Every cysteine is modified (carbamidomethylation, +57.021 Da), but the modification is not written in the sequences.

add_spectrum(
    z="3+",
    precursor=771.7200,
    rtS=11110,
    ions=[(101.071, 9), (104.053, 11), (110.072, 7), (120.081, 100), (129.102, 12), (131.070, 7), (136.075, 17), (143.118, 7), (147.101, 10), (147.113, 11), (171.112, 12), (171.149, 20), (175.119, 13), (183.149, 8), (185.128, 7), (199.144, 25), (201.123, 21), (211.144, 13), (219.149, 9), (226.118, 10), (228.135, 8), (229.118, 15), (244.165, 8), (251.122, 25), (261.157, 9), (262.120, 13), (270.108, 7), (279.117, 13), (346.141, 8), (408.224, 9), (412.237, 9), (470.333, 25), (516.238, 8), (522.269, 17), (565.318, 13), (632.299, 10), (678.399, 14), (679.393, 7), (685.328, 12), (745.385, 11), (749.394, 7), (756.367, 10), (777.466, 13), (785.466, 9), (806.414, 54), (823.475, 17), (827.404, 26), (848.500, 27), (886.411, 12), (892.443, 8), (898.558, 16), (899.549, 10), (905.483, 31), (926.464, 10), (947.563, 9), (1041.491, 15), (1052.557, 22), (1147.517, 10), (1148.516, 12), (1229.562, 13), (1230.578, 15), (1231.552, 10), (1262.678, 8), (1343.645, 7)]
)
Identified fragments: imm F = 120.08 | y1-H2O = 129.10 | y1 = 147.11 | a2 = 201.12 | b2 = 229.12 | y2 = 261.16 | y3 = 408.22 | b5 = 516.24 | y4 = 522.27 | y6 = 749.39 | y7 = 806.41 | b9 = 886.41 | y8 = 905.48 | y9 = 1052.56 | b11 = 1148.52
ID: VEGTEPTTAFN[+0.9840]LFVGNLNFNK
Confidence in the match: 65%
Other candidates: VEGTEPTTAFNLFVGNLNFNK at M+1 (prob. 30%)
From protein: Nucleolin (NCL, P19338) | Protein positions: 298-318 | Protein's organism: Homo sapiens | Neutral mass: 2312.138 Da

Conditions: The sample was prepared from Homo sapiens. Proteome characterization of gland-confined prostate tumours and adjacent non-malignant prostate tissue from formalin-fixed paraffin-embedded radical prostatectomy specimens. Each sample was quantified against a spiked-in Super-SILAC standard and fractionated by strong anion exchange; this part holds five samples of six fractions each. Conditions of this sample: material: prostate tissue, formalin-fixed paraffin-embedded; method: Super-SILAC spike-in standard, SAX fractionation, Q Exactive; extract: whole cell protein extract, FASP digest. Digest: trypsin. Fragmentation was done with HCD.